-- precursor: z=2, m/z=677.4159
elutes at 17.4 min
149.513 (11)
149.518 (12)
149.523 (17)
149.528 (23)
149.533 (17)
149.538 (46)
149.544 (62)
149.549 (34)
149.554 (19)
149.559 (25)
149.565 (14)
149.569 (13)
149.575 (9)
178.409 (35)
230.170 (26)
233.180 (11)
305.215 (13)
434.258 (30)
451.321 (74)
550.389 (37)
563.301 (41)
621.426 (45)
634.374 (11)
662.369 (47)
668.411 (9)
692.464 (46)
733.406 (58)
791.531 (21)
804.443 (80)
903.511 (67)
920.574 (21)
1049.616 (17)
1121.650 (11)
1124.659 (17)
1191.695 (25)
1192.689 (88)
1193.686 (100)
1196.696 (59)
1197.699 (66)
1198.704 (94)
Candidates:
#1 [TMTpro]-EEVAAVK[TMTpro] | high, 90%
Chemical formula: C48[13C]14H106N10[15N]4O18 | Monoisotopic mass: 1352.8161 Da | Explained intensity: 41% | Backbone bonds with an ion: 6 of 6 | Observed mass: 1352.817 Da | Order not shown by the fragments: none
Identified fragments: cleaved tag 305.215; b1+ 434.258; y1+ 451.321; y2+ 550.389; b2+ 563.301; y3+ 621.426; a3+ 634.374; b3+ 662.369; parent-H2O++ 668.411; y4+ 692.464; b4+ 733.406; y5+ 791.531; b5+ 804.443; b6+ 903.511; y6+ 920.574

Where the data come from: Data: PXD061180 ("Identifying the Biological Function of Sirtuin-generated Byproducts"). Derived from Homo sapiens. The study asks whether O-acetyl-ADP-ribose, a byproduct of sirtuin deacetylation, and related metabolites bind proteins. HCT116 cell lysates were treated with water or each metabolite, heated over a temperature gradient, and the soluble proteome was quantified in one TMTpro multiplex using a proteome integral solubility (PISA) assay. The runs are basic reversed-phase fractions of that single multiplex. Recorded for this sample: strain: HCT116; material: cell lysate; extract: soluble fraction after 48-58 °C heat gradient; multiplexed treatments: water control, O-acetyl-ADP-ribose, ADP-ribose, nicotinamide, NAD, AMP (1 mM each). Proteins were proteolysed with trypsin. MS instrument: Orbitrap Fusion Lumos | fragmentation: HCD.